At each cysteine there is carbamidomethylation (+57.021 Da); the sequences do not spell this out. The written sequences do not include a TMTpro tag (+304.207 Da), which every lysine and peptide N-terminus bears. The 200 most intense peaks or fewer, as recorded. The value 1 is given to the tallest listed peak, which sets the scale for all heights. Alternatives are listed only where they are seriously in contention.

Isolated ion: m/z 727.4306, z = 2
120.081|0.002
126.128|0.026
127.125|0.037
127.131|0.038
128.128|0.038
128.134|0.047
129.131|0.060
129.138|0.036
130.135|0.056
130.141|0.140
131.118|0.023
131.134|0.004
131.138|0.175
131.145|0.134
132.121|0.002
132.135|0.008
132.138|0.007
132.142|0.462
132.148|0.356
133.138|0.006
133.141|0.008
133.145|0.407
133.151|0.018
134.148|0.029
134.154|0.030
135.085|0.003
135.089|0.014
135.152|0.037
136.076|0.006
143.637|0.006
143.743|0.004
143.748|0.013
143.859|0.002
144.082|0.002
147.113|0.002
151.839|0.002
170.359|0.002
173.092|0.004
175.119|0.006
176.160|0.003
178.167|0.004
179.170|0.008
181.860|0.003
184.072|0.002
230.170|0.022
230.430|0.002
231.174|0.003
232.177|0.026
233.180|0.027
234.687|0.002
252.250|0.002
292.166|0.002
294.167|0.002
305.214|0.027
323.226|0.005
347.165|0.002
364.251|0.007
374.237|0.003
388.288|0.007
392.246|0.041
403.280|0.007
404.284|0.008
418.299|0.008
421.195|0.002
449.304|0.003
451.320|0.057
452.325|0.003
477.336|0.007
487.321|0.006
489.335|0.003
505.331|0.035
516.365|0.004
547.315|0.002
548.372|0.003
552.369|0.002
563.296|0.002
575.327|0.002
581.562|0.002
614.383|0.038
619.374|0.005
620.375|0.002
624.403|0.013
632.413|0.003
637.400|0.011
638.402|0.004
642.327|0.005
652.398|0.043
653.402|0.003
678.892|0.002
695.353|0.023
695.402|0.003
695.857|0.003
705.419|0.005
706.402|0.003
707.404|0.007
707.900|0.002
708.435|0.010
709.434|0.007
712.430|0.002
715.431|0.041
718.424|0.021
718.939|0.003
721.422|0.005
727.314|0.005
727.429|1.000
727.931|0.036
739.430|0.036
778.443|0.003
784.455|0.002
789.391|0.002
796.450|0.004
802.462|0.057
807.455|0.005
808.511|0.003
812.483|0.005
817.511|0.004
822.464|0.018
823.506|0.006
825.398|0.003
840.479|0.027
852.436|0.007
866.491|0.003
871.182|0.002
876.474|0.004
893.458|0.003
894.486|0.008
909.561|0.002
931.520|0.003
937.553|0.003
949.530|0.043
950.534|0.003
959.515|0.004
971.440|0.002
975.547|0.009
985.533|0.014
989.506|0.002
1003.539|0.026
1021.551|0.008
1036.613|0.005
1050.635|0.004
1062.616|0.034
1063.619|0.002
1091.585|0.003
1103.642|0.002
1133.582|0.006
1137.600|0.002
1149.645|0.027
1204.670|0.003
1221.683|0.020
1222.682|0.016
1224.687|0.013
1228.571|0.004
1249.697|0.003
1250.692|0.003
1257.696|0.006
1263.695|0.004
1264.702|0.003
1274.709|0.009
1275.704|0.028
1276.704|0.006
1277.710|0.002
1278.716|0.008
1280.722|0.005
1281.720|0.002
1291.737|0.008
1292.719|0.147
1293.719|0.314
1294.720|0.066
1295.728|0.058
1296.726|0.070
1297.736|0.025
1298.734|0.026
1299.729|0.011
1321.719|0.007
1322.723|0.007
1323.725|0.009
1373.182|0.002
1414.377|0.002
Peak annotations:
* 451.32 = y1
* 614.38 = y2
* 715.43 = y3
* 802.46 = y4
* 949.53 = y5
* 1062.62 = y6
* 392.25 = b1
* 505.33 = b2
* 652.40 = b3
* 739.43 = b4
* 840.48 = b5
* 1003.54 = b6
* 784.46 = y4-H2O
* 931.52 = y5-H2O
* 487.32 = b2-H2O
* 721.42 = b4-H2O
* 822.46 = b5-H2O
* 985.53 = b6-H2O
* 364.25 = a1
* 477.34 = a2
* 624.40 = a3
* 812.48 = a5
* 975.55 = a6
* 718.42 = parent-H2O++
* 727.43 = parent++
* 120.08 = immonium F
* 136.08 = immonium Y
* 305.21 = tag ion
* 126.13 = tag reporter
* 127.13 = tag reporter
* 127.13 = tag reporter
* 128.13 = tag reporter
* 128.13 = tag reporter
* 129.13 = tag reporter
* 129.14 = tag reporter
* 130.14 = tag reporter
* 130.14 = tag reporter
* 131.13 = tag reporter
* 131.14 = tag reporter
* 131.15 = tag reporter
* 132.14 = tag reporter
* 132.14 = tag reporter
* 132.14 = tag reporter
* 132.15 = tag reporter
* 133.14 = tag reporter
* 133.14 = tag reporter
* 133.15 = tag reporter
* 133.15 = tag reporter
* 134.15 = tag reporter
* 134.15 = tag reporter
* 135.15 = tag reporter
* 452.33 = y1 M+1
* 653.40 = b3 M+1
* 727.93 = parent++ M+1
* 950.53 = y5 M+1
* 1063.62 = y6 M+1
Likeliest peptide: SLFSTYK - secure
Modified residues: only the fixed ones; Calculated mass: 1452.8474 Da; Explained intensity: 74%; Cleavages seen: 6 of 6; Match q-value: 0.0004; Termini: one end was not made by the enzyme; Order not shown by the fragments: none

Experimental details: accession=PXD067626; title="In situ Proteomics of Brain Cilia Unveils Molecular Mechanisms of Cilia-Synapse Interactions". Biological source: Mus musculus. Protease: trypsin. Fragmentation used: HCD.